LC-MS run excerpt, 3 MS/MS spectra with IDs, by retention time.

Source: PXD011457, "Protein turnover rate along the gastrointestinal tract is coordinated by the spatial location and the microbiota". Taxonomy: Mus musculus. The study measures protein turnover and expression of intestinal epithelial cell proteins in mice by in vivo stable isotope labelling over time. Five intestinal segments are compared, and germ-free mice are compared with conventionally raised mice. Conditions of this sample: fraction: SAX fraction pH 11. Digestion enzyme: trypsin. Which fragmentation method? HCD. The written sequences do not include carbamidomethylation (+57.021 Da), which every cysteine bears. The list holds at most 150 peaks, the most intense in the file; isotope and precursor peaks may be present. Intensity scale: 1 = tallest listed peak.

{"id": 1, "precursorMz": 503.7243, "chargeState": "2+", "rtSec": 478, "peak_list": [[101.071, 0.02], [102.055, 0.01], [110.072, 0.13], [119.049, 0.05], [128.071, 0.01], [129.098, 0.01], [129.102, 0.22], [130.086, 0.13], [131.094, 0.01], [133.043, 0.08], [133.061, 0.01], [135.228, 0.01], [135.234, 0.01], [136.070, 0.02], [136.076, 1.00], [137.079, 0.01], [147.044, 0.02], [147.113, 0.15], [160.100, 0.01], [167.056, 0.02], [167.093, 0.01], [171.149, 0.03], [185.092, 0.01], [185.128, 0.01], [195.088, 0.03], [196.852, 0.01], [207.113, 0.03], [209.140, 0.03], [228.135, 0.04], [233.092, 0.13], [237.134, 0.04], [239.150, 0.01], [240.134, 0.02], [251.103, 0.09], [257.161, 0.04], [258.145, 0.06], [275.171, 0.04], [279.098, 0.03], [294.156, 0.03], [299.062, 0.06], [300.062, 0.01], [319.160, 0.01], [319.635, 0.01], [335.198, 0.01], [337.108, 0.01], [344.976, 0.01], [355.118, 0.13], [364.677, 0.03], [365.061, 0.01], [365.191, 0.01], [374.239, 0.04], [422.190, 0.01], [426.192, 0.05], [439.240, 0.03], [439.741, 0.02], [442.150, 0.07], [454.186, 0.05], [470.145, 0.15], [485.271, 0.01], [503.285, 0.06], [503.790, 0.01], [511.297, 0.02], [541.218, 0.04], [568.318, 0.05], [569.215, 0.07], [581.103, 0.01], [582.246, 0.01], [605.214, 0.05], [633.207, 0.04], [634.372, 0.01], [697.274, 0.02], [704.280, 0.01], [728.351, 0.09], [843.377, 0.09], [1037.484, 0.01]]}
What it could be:
1. YDCGHVQK, 0.99
Cleavages seen: 7 of 7; Order taken from the database: none
Marked peaks: 101.071: immonium Q, 110.072: immonium H, 129.102: y1-H2O+, 130.086: y1-NH3+, 133.043: immonium C(cam), 136.076: immonium Y, 137.079: immonium Y isotope, 147.113: y1+, 167.093: int(GH-CO), 195.088: int(GH), 209.140: int(HV-CO), 228.135: int(VQ), 237.134: int(HV), 251.103: a2+, 257.161: y2-H2O+, 258.145: y2-NH3+, 275.171: y2+, 279.098: b2+, 294.156: int(GHV), 355.118: int(CGH), 364.677: y6++, 365.191: int(HVQ), 374.239: y3+, 422.190: y7++, 454.186: int(CGHV), 470.145: int(DCGH), 511.297: y4+, 568.318: y5+, 605.214: a5+, 633.207: b5+, 728.351: y6+, 843.377: y7+

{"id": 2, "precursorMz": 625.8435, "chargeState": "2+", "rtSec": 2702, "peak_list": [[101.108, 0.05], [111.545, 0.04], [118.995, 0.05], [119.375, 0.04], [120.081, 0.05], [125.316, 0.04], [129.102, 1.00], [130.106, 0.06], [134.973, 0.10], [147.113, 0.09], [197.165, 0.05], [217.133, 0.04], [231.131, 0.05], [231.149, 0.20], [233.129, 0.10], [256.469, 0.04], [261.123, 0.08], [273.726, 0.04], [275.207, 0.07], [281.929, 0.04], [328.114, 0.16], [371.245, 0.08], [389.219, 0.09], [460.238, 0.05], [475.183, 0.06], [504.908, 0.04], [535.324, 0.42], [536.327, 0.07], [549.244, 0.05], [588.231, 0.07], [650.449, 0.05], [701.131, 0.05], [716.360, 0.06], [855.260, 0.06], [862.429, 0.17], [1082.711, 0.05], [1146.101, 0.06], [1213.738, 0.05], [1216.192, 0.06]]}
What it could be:
1. KLFPDDPYKK, 0.90
Cleavages seen: 4 of 9; Order taken from the database: K1-F3, P4-D6, P7-Y8
Marked peaks: 101.108: a1+, 120.081: immonium F, 129.102: y1-H2O+, 130.106: y1-H2O+ isotope, 147.113: y1+, 275.207: y2+, 328.114: int(PDD), 371.245: b3-H2O+, 389.219: int(PYK), 475.183: int(FPDD), 535.324: y4+, 536.327: y4+ isotope, 588.231: int(PDDPY), 716.360: b6+, 862.429: y7+

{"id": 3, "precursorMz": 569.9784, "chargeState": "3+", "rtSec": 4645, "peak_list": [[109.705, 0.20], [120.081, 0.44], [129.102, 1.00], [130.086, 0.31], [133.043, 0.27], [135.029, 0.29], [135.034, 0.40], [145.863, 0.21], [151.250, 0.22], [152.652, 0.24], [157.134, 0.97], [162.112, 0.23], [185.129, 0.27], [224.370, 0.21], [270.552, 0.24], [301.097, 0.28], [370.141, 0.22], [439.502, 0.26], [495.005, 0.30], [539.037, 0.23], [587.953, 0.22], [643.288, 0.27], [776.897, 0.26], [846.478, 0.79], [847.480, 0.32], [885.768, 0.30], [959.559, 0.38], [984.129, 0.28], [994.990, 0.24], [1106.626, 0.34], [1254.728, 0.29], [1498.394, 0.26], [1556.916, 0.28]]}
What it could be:
1. LAGCTVFITGASRGIGK, 0.90
Cleavages seen: 4 of 16; Order taken from the database: L1-A2, G3-V6, T9-K17
Marked peaks: 120.081: immonium F, 129.102: y1-H2O+, 130.086: y1-NH3+, 133.043: immonium C(cam), 157.134: a2+, 185.129: b2+, 846.478: y9+, 847.480: y9+ isotope, 959.559: y10+, 1106.626: y11+